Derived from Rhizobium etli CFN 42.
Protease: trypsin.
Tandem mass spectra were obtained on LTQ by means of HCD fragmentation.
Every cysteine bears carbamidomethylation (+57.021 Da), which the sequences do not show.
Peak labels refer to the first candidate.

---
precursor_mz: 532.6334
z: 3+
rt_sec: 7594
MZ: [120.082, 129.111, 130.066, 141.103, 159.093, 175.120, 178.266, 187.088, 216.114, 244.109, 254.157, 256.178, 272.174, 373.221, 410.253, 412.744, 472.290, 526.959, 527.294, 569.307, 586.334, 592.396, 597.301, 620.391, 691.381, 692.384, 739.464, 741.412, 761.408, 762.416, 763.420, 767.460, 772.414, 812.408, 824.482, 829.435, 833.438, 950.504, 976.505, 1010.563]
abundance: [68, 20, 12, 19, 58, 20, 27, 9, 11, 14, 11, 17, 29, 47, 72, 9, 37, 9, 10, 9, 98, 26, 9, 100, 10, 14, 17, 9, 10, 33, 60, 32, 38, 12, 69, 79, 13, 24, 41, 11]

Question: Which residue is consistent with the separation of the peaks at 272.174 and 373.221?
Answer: The separation is 101.047, consistent with threonine (T) at residue mass 101.048.

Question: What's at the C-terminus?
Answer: Arginine, written R.

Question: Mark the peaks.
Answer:
| m/z | ion |
|---|---|
| 175.120 | y1 |
| 272.174 | y2 |
| 373.221 | y3 |
| 472.290 | y4 |
| 586.334 | y5 |
| 772.414 | y6 |
| 829.435 | y7 |
| 976.505 | y8 |
| 256.178 | b2 |
| 410.253 | b4 |
| 254.157 | b5^2 |
| 620.391 | b6 |
| 767.460 | b7 |
| 824.482 | b8 |
| 412.744 | b8^2 |
| 1010.563 | b9 |
| 569.307 | y5-NH3 |
| 812.408 | y7-NH3 |
| 592.396 | a6 |
| 739.464 | a7 |
| 526.959 | parent-NH3^3 |
| 216.114 | int. GW-CO |
| 244.109 | int. GW |
| 120.082 | imm(F) |
| 159.093 | imm(W) |
| 527.294 | parent-NH3^3 M+1 |

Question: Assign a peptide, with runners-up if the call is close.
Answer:
* RVPGPLFGWNVTPR (prob. 0.99)

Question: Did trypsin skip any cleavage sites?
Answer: 1; cleavage was missed after R1.

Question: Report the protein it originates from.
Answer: Hypothetical conserved protein (RHE_CH01396, Q2KAD7), residues 243 to 256.

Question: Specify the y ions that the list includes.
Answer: y1, y2, y3, y4, y5, y6, y7 and y8.

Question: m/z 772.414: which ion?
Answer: Identity of m/z 772.414: y6 - the last 6 residues (WNVTPR), charge 1+.